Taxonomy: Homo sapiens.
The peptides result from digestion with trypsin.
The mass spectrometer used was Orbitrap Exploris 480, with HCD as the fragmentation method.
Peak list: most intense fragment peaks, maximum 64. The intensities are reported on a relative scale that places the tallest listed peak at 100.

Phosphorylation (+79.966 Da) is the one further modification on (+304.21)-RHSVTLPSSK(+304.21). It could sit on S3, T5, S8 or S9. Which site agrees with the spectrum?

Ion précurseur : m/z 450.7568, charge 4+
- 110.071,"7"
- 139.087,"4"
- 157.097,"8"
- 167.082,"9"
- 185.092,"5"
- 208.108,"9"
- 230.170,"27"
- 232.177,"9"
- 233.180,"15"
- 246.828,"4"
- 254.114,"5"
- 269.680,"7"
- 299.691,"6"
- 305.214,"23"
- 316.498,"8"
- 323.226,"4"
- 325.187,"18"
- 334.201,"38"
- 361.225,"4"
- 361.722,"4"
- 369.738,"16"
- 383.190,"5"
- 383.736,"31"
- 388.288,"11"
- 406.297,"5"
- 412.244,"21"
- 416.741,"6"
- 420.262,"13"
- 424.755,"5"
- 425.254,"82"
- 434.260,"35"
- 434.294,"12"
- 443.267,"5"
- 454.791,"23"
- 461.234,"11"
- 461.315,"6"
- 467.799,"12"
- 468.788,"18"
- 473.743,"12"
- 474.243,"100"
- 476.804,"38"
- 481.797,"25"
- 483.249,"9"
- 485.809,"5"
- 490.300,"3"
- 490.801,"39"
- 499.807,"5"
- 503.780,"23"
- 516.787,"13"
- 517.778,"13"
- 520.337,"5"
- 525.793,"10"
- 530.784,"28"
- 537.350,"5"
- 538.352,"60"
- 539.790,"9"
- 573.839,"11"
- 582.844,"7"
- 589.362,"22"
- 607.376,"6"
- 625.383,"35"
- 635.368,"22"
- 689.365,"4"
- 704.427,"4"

Ion evidence (b(3)++ at 383.190 and y(6)++ at 468.788) fits S3, not T5. Evidence: y(6)++ at 468.788, b(5)++ at 483.249 and y(3) at 625.383. Fits S3. Does not fit S8. The modification must be on S3, not on S9, to fit y(6)++ at 468.788, y(2) at 538.352 and y(3) at 625.383. The modification resides on S3; written in full, (+304.21)-RHS(+79.97)VTLPSSK(+304.21).

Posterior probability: 0.99
Assignments: 110.071 -> imm. H, 157.097 -> internal PS-CO, 167.082 -> internal PS-H2O, 185.092 -> internal PS, 269.680 -> y(2)++, 299.691 -> b(2)++, 305.214 -> cleaved tag, 334.201 -> b(3)-H3PO4++, 361.722 -> y(4)++, 383.190 -> b(3)++, 383.736 -> b(4)-H3PO4++, 434.260 -> b(5)-H3PO4++, 434.294 -> y(1)-NH3, 461.315 -> b(1), 468.788 -> y(6)++, 474.243 -> b(5)-H2O++, 483.249 -> b(5)++, 490.801 -> b(6)-H3PO4++, 520.337 -> y(2)-H2O, 530.784 -> b(6)-H2O++, 538.352 -> y(2), 539.790 -> b(6)++, 582.844 -> b(8)-H3PO4++, 607.376 -> y(3)-H2O, 625.383 -> y(3), 704.427 -> y(4)-H2O